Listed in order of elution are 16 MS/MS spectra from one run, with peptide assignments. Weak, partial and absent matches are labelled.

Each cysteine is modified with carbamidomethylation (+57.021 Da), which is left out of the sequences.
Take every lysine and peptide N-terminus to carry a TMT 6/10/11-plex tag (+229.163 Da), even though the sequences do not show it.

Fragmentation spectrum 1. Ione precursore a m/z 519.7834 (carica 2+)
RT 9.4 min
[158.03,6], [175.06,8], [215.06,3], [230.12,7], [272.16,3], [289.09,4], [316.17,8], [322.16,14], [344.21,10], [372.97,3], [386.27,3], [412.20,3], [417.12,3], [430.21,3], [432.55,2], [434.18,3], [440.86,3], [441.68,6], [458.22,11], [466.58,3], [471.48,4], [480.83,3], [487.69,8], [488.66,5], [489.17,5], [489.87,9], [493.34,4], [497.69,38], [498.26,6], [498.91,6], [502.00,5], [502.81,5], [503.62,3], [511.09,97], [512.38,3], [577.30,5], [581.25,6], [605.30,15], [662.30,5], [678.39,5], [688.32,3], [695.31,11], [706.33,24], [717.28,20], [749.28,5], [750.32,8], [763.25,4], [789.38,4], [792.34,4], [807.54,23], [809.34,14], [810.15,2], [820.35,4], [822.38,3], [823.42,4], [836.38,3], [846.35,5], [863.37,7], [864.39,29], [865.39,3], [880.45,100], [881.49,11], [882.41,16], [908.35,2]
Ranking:
#1 NNFTTGR | confident, 99%
Mods: only the fixed ones
Precursor mass error: +6.3 ppm
Intensity explained: 42%
Neutral mass: 1037.552 Da
Residues the ladder does not order: none
Fragment assignments:
175.06: y1
434.18: y4
581.25: y5
695.31: y6
344.21: b1
458.22: b2
605.30: b3
706.33: b4
807.54: b5
864.39: b6
158.03: y1-17
215.06: y2-17
688.32: b4-18
789.38: b5-18
846.35: b6-18
430.21: a2
577.30: a3
836.38: a6
511.09: parent-18^2
865.39: b6 M+1

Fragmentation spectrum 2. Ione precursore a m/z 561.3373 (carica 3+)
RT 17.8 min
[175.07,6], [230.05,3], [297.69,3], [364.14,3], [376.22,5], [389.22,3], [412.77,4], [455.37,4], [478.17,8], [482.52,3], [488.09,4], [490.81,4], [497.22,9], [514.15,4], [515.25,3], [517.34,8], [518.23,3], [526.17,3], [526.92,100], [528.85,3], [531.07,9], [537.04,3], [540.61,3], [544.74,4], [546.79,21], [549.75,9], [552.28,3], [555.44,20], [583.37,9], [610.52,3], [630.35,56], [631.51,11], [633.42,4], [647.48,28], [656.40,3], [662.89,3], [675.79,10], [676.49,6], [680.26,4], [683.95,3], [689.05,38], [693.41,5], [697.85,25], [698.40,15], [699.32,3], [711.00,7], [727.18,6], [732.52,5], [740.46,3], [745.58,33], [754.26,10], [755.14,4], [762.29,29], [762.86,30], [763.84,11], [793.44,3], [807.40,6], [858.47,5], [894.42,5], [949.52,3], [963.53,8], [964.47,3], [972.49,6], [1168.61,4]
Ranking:
#1 QRPVNLDLQTIR | confident, 99%
Mods: only the fixed ones
Precursor mass error: +3.7 ppm
Intensity explained: 59%
Neutral mass: 1680.990 Da
Residues the ladder does not order: P3-V4, L6-D7
Fragment assignments:
175.07: y1
389.22: y3
517.34: y4
630.35: y5
858.47: y7
972.49: y8
1168.61: y10
662.89: y11^2
412.77: b5^2
526.92: b7^2
647.48: b9^2
697.85: b10^2
754.26: b11^2
497.22: b2-17
693.41: b4-17
689.05: b10-18^2
478.17: y8-18^2 or y8-17^2
583.37: b8^2 or a3
745.58: y6 or b11-18^2
555.44: parent-18^3
518.23: y4 M+1
631.51: y5 M+1

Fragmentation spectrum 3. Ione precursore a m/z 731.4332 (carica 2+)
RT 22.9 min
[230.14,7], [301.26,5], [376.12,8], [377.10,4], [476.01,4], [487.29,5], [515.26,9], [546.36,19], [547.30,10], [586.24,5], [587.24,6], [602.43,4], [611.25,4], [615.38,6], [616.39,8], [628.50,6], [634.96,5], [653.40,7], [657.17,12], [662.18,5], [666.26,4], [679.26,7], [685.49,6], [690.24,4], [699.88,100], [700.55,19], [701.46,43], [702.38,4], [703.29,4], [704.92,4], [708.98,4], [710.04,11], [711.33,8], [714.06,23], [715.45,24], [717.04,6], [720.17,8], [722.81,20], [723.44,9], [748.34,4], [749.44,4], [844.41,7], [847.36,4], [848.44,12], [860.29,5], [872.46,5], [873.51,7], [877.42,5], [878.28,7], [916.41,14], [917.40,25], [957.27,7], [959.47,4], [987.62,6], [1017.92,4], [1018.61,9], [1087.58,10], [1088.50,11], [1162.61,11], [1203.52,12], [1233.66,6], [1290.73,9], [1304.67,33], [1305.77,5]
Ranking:
#1 AWQVSDAVK | fairly confident, 90%
Mods: only the fixed ones
Precursor mass error: +8.6 ppm
Intensity explained: 12%
Neutral mass: 1460.852 Da
Residues the ladder does not order: S5-D6
Fragment assignments:
376.12: y1
546.36: y3
748.34: y5
847.36: y6
301.26: b1
487.29: b2
615.38: b3
916.41: b6
987.62: b7
587.24: a3
959.47: a7

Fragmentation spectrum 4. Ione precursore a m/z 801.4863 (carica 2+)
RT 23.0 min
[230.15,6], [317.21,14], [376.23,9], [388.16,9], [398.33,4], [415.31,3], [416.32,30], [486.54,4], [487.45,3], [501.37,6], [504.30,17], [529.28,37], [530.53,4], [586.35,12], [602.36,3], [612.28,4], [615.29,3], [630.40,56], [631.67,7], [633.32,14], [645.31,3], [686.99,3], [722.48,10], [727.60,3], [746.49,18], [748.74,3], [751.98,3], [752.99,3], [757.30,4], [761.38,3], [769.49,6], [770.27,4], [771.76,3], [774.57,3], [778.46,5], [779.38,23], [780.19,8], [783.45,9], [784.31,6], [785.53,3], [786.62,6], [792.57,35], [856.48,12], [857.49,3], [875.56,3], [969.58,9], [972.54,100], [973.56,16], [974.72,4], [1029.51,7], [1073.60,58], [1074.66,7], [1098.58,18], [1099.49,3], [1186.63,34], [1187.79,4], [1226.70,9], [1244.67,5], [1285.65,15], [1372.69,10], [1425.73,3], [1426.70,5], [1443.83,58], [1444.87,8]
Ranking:
#1 SVITPEIEQK | confident, 99%
Mods: only the fixed ones
Precursor mass error: +8.7 ppm
Intensity explained: 69%
Neutral mass: 1600.958 Da
Residues the ladder does not order: none
Fragment assignments:
376.23: y1
504.30: y2
633.32: y3
746.49: y4
875.56: y5
972.54: y6
1073.60: y7
1186.63: y8
1285.65: y9
317.21: b1
416.32: b2
529.28: b3
630.40: b4
856.48: b6
969.58: b7
1098.58: b8
1226.70: b9
615.29: y3-18
398.33: b2-18
612.28: b4-18
388.16: a2
501.37: a3
602.36: a4
792.57: parent-18^2
973.56: y6 M+1
1074.66: y7 M+1
1099.49: b8 M+1
1187.79: y8 M+1

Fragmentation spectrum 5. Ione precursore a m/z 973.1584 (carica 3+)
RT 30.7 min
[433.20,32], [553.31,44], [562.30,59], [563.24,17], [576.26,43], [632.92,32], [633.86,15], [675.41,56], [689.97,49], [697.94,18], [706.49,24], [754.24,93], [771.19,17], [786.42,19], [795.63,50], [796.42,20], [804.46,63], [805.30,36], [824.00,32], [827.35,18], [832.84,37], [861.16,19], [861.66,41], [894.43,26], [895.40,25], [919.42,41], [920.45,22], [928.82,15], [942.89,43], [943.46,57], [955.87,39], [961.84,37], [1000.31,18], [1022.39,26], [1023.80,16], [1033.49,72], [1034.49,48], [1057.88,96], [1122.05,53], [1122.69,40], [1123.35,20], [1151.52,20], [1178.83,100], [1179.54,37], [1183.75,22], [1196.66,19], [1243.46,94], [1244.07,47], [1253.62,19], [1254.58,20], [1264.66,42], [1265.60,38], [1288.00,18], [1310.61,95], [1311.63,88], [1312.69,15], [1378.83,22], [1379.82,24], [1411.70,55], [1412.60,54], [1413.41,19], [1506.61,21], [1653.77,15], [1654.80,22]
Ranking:
#1 DHAPLMQEINQTGGYNDEIEGK | confident, 99%
Mods: only the fixed ones
Precursor mass error: +7.0 ppm
Intensity explained: 77%
Neutral mass: 2916.453 Da
Residues the ladder does not order: D1-A3, P4-M6, G21-K22
Fragment assignments:
433.20: y2
562.30: y3
675.41: y4
804.46: y5
919.42: y6
1033.49: y7
1196.66: y8
1253.62: y9
1310.61: y10
1411.70: y11
706.49: y11^2
1653.77: y13
827.35: y13^2
553.31: b3
894.43: b6
1022.39: b7
1151.52: b8
576.26: b8^2
1264.66: b9
632.92: b9^2
1378.83: b10
689.97: b10^2
1506.61: b11
754.24: b11^2
832.84: b13^2
861.66: b14^2
943.46: b15^2
1000.31: b16^2
1057.88: b17^2
1122.05: b18^2
1178.83: b19^2
1243.46: b20^2
786.42: y5-18
824.00: b13-18^2
563.24: y3 M+1
805.30: y5 M+1
920.45: y6 M+1
1034.49: y7 M+1
1265.60: b9 M+1
1311.63: y10 M+1
1379.82: b10 M+1
1412.60: y11 M+1

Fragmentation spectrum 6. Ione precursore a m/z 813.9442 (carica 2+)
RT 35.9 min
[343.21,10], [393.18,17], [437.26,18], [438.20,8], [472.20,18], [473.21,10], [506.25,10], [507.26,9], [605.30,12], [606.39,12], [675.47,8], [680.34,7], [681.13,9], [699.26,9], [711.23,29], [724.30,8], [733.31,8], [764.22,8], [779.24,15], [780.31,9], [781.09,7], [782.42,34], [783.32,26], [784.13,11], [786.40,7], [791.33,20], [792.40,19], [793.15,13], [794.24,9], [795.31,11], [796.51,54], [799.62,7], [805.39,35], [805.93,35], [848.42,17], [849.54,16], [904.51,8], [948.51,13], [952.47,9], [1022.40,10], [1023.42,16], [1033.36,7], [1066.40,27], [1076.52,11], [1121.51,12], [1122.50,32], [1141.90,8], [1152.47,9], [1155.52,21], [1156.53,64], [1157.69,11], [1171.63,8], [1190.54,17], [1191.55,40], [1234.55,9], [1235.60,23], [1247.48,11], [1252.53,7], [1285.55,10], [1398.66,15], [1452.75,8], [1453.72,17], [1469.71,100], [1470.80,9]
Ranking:
#1 YIVNEVQDVYR | fairly confident, 90%
Mods: only the fixed ones
Precursor mass error: +7.5 ppm
Intensity explained: 15%
Neutral mass: 1625.874 Da
Residues the ladder does not order: N4-E5, Q7-D8, V9-Y10
Fragment assignments:
437.26: y3
680.34: y5
779.24: y6
1022.40: y8
1121.51: y9
1234.55: y10
393.18: b1
506.25: b2
605.30: b3
848.42: b5
1190.54: b8
1452.75: b10
780.31: y6 M+1

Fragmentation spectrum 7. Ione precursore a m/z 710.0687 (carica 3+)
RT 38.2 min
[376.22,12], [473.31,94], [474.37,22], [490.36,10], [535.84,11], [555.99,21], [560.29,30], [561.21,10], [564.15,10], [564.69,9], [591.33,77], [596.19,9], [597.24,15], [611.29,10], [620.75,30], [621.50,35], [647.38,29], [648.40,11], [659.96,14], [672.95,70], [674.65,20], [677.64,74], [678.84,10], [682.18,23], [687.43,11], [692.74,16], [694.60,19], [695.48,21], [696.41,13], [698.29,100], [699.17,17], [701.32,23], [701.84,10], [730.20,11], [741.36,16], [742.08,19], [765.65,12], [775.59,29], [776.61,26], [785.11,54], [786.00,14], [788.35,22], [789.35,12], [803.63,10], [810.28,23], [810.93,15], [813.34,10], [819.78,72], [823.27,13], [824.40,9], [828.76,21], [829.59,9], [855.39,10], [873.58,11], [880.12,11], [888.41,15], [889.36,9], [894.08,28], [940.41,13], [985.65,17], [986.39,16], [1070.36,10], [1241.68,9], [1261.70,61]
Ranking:
#1 LMEANPNAGIIQSSPK | confident, 99%
Mods: only the fixed ones
Precursor mass error: +3.7 ppm
Intensity explained: 33%
Neutral mass: 2127.184 Da
Residues the ladder does not order: L1-N5, P6-A8, G9-I10
Fragment assignments:
376.22: y1
473.31: y2
560.29: y3
647.38: y4
775.59: y5
888.41: y6
788.35: b5
1070.36: b8
535.84: b8^2
620.75: b10^2
677.64: b11^2
741.36: b12^2
785.11: b13^2
828.76: b14^2
561.21: y3 M+1
648.40: y4 M+1
789.35: b5 M+1
889.36: y6 M+1

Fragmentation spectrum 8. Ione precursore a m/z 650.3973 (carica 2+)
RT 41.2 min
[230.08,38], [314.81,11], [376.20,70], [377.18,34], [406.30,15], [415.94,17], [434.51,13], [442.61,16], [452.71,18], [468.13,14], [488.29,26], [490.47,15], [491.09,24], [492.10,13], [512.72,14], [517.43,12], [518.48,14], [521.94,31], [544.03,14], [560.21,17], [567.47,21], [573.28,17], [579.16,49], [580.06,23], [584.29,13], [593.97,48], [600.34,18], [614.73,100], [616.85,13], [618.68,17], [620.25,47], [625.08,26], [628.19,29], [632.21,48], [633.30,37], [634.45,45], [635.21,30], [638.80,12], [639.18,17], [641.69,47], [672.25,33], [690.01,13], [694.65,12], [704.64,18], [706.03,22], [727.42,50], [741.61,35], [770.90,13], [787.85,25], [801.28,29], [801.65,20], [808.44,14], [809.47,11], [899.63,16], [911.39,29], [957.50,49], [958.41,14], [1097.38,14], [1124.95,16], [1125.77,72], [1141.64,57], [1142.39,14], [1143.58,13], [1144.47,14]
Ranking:
#1 LGVEVIAVDR | confident, 98%
Mods: only the fixed ones
Precursor mass error: +3.0 ppm
Intensity explained: 23%
Neutral mass: 1298.780 Da
Residues the ladder does not order: G2-V3, I6-A7, V8-D9
Fragment assignments:
573.28: y5
672.25: y6
801.28: y7
957.50: y9
628.19: b4
727.42: b5
911.39: b7
1125.77: b9
600.34: a4
641.69: parent-18^2
958.41: y9 M+1

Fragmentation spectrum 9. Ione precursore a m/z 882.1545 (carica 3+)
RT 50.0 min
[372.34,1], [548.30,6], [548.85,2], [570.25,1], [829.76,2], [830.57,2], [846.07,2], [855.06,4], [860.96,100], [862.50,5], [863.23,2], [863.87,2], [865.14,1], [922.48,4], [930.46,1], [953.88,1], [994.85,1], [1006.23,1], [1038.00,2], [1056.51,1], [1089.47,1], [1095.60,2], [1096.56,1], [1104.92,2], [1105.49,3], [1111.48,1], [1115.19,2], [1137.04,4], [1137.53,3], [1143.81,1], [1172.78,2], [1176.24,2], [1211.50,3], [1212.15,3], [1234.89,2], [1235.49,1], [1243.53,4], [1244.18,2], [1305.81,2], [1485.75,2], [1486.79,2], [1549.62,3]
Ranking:
#1 AAPTPAKPM(+15.99)GPNDYMVIGLAR | leaning, 75%
#2 AAPTPAKPMGPNDYM(+15.99)VIGLAR | doubtful, 10%
The peaks do not settle the modification site.
Neutral mass: 2643.442 Da
Fragment assignments, assuming the first:
922.48: y8
1549.62: y14
1137.04: y19^2
1172.78: y20^2
548.30: b7^2

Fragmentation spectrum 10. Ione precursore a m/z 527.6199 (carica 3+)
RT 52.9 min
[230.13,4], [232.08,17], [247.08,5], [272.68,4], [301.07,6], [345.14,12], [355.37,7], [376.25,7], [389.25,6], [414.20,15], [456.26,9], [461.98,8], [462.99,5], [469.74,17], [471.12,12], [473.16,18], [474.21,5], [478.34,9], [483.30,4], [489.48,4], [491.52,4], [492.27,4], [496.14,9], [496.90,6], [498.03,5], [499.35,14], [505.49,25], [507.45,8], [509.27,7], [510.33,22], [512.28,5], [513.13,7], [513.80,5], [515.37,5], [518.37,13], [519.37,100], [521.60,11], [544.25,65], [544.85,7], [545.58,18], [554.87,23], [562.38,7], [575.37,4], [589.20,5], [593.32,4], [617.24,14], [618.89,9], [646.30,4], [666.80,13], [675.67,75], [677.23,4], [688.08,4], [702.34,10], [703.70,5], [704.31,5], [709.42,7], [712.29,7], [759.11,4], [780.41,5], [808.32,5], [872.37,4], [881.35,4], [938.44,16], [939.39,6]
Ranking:
#1 FNAFGDGVAQLGR | confident, 99%
Mods: only the fixed ones
Precursor mass error: +4.4 ppm
Intensity explained: 58%
Neutral mass: 1579.838 Da
Residues the ladder does not order: F1-A3, G5-D6, G12-R13
Fragment assignments:
232.08: y2
345.14: y3
473.16: y4
544.25: y5
872.37: y9
562.38: b3
709.42: b4
881.35: b6
938.44: b7
469.74: b7^2
519.37: b8^2
554.87: b9^2
618.89: b10^2
675.67: b11^2
456.26: y4-17
510.33: y10^2 or b8-18^2
545.58: y11^2 or b9-18^2
521.60: parent-18^3
939.39: b7 M+1

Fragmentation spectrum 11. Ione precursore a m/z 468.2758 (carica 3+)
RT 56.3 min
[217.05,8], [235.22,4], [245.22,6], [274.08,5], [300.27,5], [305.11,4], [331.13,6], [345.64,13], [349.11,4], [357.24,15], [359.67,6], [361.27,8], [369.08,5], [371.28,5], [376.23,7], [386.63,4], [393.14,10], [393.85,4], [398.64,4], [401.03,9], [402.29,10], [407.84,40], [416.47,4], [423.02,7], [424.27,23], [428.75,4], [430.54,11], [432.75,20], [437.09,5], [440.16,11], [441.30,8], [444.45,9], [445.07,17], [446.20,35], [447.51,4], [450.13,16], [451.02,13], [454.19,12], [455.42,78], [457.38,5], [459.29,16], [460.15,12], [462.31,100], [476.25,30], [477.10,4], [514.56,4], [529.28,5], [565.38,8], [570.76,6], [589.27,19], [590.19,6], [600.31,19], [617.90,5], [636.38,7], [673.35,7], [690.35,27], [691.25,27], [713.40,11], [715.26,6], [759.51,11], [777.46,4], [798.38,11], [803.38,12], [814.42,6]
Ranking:
#1 DALALTLDSVR | confident, 99%
Mods: only the fixed ones
Precursor mass error: +1.8 ppm
Intensity explained: 51%
Neutral mass: 1401.806 Da
Residues the ladder does not order: D1-L3, V10-R11
Fragment assignments:
274.08: y2
361.27: y3
476.25: y4
589.27: y5
690.35: y6
345.64: y6^2
803.38: y7
402.29: y7^2
529.28: b3
600.31: b4
713.40: b5
357.24: b5^2
814.42: b6
407.84: b6^2
565.38: b9^2
673.35: y6-17
455.42: b7-18^2
462.31: parent-18^3
477.10: y4 M+1
590.19: y5 M+1

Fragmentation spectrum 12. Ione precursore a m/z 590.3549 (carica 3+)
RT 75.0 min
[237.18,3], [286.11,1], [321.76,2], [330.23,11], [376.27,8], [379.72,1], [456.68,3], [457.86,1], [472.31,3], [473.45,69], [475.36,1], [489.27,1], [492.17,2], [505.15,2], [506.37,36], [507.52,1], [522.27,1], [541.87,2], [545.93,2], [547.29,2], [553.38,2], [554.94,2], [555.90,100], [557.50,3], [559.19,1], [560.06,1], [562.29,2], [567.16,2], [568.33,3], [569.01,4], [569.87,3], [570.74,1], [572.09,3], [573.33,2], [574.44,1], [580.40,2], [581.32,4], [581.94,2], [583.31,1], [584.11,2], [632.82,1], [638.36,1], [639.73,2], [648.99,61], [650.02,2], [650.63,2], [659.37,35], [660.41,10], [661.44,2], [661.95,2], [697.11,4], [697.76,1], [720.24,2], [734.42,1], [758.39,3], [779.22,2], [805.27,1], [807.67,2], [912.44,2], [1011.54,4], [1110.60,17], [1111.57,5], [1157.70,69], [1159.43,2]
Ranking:
#1 QAGTPIDVVWPK | fairly confident, 90%
Mods: only the fixed ones
Precursor mass error: +7.9 ppm
Intensity explained: 70%
Neutral mass: 1768.043 Da
Residues the ladder does not order: Q1-D7
Fragment assignments:
376.27: y1
473.45: y2
237.18: y2^2
659.37: y3
758.39: y4
912.44: b7
456.68: b7^2
1011.54: b8
506.37: b8^2
1110.60: b9
555.90: b9^2
648.99: b10^2
330.23: a1 or y3^2
660.41: y3 M+1
1111.57: b9 M+1

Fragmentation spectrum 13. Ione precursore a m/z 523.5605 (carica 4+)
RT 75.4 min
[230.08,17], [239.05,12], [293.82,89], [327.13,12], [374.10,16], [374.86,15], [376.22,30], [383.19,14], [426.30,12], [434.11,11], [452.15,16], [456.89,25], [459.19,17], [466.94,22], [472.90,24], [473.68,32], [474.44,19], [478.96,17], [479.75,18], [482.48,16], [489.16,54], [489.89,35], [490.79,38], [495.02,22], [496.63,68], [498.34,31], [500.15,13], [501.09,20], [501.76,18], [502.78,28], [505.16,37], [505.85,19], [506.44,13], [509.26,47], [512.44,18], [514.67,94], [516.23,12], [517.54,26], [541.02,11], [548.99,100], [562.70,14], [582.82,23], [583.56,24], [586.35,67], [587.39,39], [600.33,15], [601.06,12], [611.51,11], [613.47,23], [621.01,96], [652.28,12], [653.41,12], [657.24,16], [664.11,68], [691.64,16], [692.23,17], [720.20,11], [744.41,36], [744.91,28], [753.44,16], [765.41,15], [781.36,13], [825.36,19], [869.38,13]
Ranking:
#1 ASYTLTEPQLTAPLK | confident, 99%
Mods: only the fixed ones
Precursor mass error: +4.8 ppm
Intensity explained: 32%
Neutral mass: 2090.213 Da
Residues the ladder does not order: A1-T4, P8-T11
Fragment assignments:
376.22: y1
489.16: y2
586.35: y3
293.82: y3^2
657.24: y4
548.99: y8^2
613.47: y9^2
664.11: y10^2
652.28: b4
765.41: b5
498.34: b7^2
753.44: b12^2
744.41: b12-18^2

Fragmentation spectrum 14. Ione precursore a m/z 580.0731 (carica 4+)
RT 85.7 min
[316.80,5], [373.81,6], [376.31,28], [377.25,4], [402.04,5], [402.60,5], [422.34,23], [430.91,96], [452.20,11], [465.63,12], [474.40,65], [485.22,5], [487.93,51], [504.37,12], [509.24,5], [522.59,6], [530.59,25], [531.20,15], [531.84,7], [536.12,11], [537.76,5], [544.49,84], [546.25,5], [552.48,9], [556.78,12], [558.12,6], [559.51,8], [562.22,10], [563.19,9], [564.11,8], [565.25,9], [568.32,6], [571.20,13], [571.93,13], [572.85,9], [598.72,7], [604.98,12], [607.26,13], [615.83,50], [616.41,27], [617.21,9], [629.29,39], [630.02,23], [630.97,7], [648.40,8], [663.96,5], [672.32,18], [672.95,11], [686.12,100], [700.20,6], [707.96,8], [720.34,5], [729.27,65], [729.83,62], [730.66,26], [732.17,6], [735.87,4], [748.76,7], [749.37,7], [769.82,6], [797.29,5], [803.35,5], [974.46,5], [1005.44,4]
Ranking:
#1 TPSMEQAIGLLSGGNQQK | confident, 99%
Mods: only the fixed ones
Precursor mass error: +5.2 ppm
Intensity explained: 55%
Neutral mass: 2316.263 Da
Residues the ladder does not order: T1-Q6, G9-L10, G14-Q16
Fragment assignments:
376.31: y1
504.37: y2
803.35: y5
430.91: y6^2
474.40: y7^2
615.83: y10^2
672.32: y11^2
707.96: y12^2
974.46: b7
487.93: b7^2
544.49: b8^2
629.29: b10^2
686.12: b11^2
729.27: b12^2
377.25: y1 M+1

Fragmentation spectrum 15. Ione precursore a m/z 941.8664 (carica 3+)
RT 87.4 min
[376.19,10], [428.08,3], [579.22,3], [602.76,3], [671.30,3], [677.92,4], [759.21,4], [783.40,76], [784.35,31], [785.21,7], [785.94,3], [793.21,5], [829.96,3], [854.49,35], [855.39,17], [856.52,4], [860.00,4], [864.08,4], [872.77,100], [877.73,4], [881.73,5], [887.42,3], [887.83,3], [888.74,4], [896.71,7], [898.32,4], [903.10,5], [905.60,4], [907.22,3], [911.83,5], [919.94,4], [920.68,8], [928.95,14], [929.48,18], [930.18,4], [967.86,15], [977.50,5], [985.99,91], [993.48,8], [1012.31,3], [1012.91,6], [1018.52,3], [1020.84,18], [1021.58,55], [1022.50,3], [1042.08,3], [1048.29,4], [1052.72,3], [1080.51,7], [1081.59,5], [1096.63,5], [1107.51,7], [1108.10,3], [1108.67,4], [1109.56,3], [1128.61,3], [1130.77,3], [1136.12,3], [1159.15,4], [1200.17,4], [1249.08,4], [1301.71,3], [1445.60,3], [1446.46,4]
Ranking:
#1 ITDAYAENPQIANLLLAPYFK | confident, 99%
Mods: only the fixed ones
Precursor mass error: +5.3 ppm
Intensity explained: 59%
Neutral mass: 2822.577 Da
Residues the ladder does not order: I1-E7, P9-L14, P18-F20
Fragment assignments:
376.19: y1
783.40: y4
854.49: y5
993.48: b7
1107.51: b8
872.77: b14^2
929.48: b15^2
985.99: b16^2
1020.84: b17^2
784.35: y4 M+1
855.39: y5 M+1

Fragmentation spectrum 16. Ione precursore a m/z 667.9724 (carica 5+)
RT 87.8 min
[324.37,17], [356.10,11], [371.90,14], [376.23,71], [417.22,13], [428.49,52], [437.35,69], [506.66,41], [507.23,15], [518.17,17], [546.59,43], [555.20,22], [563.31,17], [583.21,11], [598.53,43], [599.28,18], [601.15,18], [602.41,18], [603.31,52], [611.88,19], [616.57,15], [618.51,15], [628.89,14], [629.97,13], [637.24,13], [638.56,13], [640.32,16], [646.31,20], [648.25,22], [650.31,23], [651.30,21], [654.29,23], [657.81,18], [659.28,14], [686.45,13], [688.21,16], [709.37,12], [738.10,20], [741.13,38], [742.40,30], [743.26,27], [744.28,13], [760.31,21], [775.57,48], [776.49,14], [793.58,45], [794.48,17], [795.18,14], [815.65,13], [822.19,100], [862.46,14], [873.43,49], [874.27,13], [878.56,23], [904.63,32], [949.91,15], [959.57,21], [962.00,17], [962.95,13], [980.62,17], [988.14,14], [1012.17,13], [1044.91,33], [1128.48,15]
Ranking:
#1 AATEGTIPLIPGISTVSELMLGMDYGLK | fairly confident, 90%
Mods: only the fixed ones
Precursor mass error: +2.5 ppm
Intensity explained: 23%
Neutral mass: 3334.826 Da
Residues the ladder does not order: A1-E4, P8-V16, S17-L21, G22-D24, G26-L27
Fragment assignments:
376.23: y1
546.59: y3
709.37: y4
506.66: y7^2
793.58: y12^2
602.41: b4
659.28: b5
760.31: b6
873.43: b7
742.40: b6-18
874.27: b7 M+1

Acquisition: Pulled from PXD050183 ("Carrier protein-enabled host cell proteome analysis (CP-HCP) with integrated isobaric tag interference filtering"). The sample originates from Escherichia coli. The sample: strain: DH5-alpha; material: cell lysate digest; medium: LB broth. Proteolytic enzyme: trypsin. Measured on Orbitrap Fusion (CID). Expect fragment mass errors of up to 0.5 m/z.